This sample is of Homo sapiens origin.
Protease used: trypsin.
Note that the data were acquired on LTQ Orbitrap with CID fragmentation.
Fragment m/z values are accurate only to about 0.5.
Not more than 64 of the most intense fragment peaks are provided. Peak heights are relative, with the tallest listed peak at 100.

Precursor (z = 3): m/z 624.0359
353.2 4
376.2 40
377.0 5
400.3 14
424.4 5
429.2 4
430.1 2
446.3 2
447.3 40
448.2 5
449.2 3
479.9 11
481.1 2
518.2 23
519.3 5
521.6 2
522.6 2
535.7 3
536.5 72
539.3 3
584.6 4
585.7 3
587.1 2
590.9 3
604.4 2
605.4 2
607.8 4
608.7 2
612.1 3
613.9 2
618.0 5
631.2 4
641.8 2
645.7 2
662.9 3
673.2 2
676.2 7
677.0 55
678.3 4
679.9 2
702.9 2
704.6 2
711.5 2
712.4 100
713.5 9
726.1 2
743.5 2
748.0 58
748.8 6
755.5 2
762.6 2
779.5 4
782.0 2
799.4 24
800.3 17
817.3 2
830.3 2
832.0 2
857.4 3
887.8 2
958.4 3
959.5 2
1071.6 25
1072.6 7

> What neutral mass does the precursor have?
With 1.00728 as the proton mass, (m/z − 1.00728) × 3 = 1869.086 Da.

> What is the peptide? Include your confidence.
[TMT6plex]-QMVGGQQLPALAAK[TMT6plex] (confident)

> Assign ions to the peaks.
  376.2 y1
  447.3 y2
  518.2 y3
  799.4 y6
  400.3 y6 2+
  830.3 b6
  958.4 b7
  479.9 b7 2+
  1071.6 b8
  536.5 b8 2+
  677.0 b11 2+
  712.4 b12 2+
  748.0 b13 2+
  448.2 y2 iso1
  519.3 y3 iso1
  959.5 b7 iso1
  1072.6 b8 iso1

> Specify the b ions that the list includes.
b6, b7, b8, b11, b12 and b13.

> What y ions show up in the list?
y1, y2, y3 and y6.

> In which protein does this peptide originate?
Histone-lysine N-methyltransferase, H3 lysine-36 specific (NSD1, Q96L73), residues 2582 to 2595.